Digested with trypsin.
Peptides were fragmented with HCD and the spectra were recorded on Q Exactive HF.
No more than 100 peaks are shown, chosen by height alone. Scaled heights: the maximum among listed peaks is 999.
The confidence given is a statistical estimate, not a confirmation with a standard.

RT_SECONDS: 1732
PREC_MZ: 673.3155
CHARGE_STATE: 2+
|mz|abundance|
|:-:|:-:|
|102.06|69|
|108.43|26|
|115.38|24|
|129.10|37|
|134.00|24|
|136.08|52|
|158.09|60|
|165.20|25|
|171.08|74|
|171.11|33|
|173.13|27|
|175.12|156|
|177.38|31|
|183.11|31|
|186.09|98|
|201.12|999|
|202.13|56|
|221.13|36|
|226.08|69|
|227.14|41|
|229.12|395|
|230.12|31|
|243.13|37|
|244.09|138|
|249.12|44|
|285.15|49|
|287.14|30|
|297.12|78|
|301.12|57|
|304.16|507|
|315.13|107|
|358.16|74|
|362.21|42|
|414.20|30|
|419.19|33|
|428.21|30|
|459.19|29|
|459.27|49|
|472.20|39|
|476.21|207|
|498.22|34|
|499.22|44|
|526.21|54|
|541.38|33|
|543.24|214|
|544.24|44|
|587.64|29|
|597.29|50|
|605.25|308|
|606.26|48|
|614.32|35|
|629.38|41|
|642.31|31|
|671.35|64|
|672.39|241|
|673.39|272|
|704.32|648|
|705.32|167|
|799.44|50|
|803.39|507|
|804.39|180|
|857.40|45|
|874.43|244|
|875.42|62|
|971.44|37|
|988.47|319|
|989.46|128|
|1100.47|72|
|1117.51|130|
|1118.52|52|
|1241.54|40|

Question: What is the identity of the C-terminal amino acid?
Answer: R, that is, arginine.

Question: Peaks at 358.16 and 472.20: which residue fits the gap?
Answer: gap=114.04; residue=asparagine (N); residue mass=114.04

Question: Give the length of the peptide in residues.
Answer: Number of residues: 12.

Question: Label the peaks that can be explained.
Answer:
201.12 a2
704.32 y6
304.16 y2
803.39 y7
229.12 b2
988.47 y9
605.25 y5
874.43 y8
543.24 b5
476.21 y4
804.39 y7 iso1
705.32 y6 iso1
175.12 y1
244.09 int EN
1117.51 y10
989.46 y9 iso1
315.13 int ENA
186.09 int NA
297.12 int ENA-H2O
358.16 b3
102.06 immonium E
226.08 int EN-H2O
875.42 y8 iso1
158.09 y1-NH3
202.13 a2 iso1
526.21 b5-NH3
1118.52 y10 iso1
285.15 int NAV
606.26 y5 iso1
857.40 y8-NH3
544.24 b5 iso1
472.20 b4
971.44 y9-NH3
243.13 int LE
419.19 y3
171.11 int AV
642.31 b6
230.12 b2 iso1
428.21 int LENA
414.20 int ENAV
287.14 y2-NH3
459.19 y4-NH3

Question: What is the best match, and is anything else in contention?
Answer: DLENAVVEGDER
Confidence in the match: almost certain